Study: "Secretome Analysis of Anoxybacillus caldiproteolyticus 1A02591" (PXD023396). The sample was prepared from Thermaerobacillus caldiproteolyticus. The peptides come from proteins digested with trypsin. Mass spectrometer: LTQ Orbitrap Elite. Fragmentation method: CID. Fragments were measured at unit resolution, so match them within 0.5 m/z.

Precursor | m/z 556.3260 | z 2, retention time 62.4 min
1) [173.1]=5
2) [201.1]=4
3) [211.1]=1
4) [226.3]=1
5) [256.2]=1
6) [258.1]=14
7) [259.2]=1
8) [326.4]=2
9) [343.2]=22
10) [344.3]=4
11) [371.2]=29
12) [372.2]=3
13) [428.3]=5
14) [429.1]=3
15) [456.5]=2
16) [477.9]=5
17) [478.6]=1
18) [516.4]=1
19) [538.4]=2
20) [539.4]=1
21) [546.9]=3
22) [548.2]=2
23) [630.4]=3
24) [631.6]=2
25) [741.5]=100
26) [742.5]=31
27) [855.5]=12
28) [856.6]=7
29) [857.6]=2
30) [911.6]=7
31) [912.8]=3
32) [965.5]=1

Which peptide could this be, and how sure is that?
SLGIPQGAQIK
How sure: 98%

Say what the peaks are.
741.5 -> y7; 742.5 -> y7 iso1; 371.2 -> b4; 343.2 -> a4; 258.1 -> b3; 911.6 -> y9; 173.1 -> a2; 201.1 -> b2; 372.2 -> b4 iso1; 912.8 -> y9 iso1; 456.5 -> y9²⁺

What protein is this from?
Phosphocarrier protein HPr (HNR31_000981, A0A7W0BZ84), residues 52 to 62.

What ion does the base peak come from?
Ion: y7. m/z: 741.5. Corresponds to the last 7 residues (PQGAQIK), charge 1+.